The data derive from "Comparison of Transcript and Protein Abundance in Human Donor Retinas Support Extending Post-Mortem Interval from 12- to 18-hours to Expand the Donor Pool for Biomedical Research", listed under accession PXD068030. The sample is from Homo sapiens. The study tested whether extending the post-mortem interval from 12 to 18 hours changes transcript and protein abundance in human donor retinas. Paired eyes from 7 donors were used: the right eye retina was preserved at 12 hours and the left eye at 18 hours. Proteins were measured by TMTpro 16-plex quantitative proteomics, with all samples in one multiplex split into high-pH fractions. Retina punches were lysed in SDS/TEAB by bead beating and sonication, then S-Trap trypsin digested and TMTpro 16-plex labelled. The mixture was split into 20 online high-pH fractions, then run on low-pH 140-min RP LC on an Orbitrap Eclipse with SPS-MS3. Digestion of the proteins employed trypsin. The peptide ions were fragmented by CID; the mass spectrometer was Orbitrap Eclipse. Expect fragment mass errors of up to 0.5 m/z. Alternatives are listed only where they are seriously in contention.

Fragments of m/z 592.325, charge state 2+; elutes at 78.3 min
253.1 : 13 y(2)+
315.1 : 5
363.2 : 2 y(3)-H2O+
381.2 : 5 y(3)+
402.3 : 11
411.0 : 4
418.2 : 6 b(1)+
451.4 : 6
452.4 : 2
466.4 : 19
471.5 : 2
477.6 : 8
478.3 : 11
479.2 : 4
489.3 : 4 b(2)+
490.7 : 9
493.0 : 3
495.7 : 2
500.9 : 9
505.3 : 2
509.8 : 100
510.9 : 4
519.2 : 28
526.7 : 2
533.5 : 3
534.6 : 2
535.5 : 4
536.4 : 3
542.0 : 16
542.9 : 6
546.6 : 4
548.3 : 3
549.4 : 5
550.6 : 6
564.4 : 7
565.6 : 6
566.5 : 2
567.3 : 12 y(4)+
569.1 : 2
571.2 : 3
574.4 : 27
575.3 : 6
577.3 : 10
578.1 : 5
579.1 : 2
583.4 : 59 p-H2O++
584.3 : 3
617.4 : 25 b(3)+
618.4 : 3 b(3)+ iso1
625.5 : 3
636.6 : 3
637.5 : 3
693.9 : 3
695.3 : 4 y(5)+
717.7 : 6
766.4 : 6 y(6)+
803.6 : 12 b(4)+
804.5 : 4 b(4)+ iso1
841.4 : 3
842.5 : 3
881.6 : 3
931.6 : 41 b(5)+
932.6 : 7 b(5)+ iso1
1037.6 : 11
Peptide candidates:
1) (+304.21)-IAQWQSF, probability 0.99
Modified residues: a TMTpro tag on the N-terminus
Molecular formula: C50[13C]7H83N11[15N]2O14
Calculated monoisotopic mass: 1182.6358 Da
Share of listed intensity explained: 34%
Protein match: Alpha-2-macroglobulin (A2M, P01023)
Measured neutral mass: 1182.635 Da
Termini: one end was not made by the enzyme
Residues whose order the peaks leave open: S6-F7